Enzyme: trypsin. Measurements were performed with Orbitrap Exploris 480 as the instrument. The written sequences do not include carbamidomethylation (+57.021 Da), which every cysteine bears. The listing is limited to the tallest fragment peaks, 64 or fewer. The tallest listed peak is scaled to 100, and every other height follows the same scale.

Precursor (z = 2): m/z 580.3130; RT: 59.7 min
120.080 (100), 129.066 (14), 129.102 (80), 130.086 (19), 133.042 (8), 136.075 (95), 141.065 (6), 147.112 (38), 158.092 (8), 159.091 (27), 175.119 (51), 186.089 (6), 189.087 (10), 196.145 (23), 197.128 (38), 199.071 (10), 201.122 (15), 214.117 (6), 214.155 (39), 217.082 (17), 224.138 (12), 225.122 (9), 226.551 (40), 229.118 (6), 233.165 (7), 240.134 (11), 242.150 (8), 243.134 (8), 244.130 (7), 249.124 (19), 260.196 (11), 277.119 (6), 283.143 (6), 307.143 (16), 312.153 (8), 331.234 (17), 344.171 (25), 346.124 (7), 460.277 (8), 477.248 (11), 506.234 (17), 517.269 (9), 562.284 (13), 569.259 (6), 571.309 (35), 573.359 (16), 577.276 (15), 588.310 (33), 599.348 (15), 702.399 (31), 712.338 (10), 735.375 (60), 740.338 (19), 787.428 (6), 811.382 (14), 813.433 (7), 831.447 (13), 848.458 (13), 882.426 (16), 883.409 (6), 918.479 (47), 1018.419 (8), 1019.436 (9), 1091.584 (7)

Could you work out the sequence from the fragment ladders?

The neutral mass of the precursor (m/z 580.3130, 2+) is 1158.611 Da.

y series, C-terminal end first, starting from the mass of water plus a proton (19.018):
y1 147.112: +128.094 = K
y2 260.196: +113.084 = L/I
y3 331.234: +71.038 = A
y4 460.277: +129.043 = E
y5 573.359: +113.082 = L/I
y6 702.399: +129.040 = E
y7 831.447: +129.048 = E
y8 918.479: +87.032 = S
Remaining mass between the last y ion and MH+: 241.14 = possibly L/I + Q (order not shown)

Sequence with mass gaps: <241.14>SEELEALK. Read L as L or I.

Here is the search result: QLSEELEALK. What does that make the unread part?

241.14: QL, 241.143 by calculation
Peptide mass: 1158.613 Da (calculated).

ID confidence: 0.99
Fragment matches: 147.112 (y1), 260.196 (y2), 331.234 (y3), 460.277 (y4), 573.359 (y5), 702.399 (y6), 831.447 (y7), 918.479 (y8), 242.150 (b2), 129.102 (y1-H2O), 130.086 (y1-NH3), 813.433 (y7-H2O), 224.138 (b2-H2O), 225.122 (b2-NH3), 312.153 (b3-NH3), 569.259 (b5-H2O), 811.382 (b7-H2O), 882.426 (b8-H2O), 883.409 (b8-NH3), 214.155 (a2), 571.309 (precursor-H2O²⁺), 346.124 (int. SEE)